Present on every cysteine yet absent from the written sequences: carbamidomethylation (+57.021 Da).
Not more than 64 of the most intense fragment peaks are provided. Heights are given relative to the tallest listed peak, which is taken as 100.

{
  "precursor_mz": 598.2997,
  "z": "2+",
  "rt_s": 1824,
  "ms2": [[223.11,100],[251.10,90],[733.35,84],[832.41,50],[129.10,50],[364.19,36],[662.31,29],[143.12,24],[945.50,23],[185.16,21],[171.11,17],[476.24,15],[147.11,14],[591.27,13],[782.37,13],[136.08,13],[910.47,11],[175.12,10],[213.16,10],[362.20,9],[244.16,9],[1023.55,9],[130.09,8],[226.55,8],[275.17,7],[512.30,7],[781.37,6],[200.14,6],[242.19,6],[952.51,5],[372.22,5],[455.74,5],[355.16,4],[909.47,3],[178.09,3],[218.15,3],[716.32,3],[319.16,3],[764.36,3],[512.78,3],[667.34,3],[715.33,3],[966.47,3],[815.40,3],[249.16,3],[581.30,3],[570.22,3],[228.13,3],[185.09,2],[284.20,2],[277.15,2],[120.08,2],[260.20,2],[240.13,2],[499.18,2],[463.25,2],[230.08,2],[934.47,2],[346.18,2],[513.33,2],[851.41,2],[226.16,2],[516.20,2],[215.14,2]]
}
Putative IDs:
  SYLVAADNSGAK (confident)
Mods: none | Share of listed intensity explained: 81% | Bonds covered: 10 of 11 | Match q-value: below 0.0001 | Source protein: Large ribosomal subunit protein uL14 (rplN, H9UD87) | Location: 6-17 | Protein's organism: Fervidobacterium pennivorans | Observed mass: 1194.585 Da | Order not fixed by the main ion series: S1-Y2
Peak assignments: 129.10 y1-H2O, 130.09 y1-NH3, 136.08 immonium Y, 143.12 internal VA-CO, 147.11 y1, 171.11 internal VA, 185.16 internal LV-CO, 200.14 y2-H2O, 213.16 internal LV, 218.15 y2, 223.11 a2, 230.08 internal DN, 249.16 internal YL-CO, 251.10 b2, 275.17 y3, 277.15 internal YL, 284.20 internal LVA, 346.18 b3-H2O, 362.20 y4, 364.19 b3, 463.25 b4, 476.24 y5, 591.27 y6, 662.31 y7, 715.33 y8-H2O, 716.32 y8-NH3, 733.35 y8, 832.41 y9, 945.50 y10

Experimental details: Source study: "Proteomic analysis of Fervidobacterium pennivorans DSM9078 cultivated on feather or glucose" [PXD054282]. The material is from Fervidobacterium pennivorans DSM 9078. The sample: strain: DSM 9078; genome: CP003260. Enzyme: trypsin. The instrument was Orbitrap Exploris 480.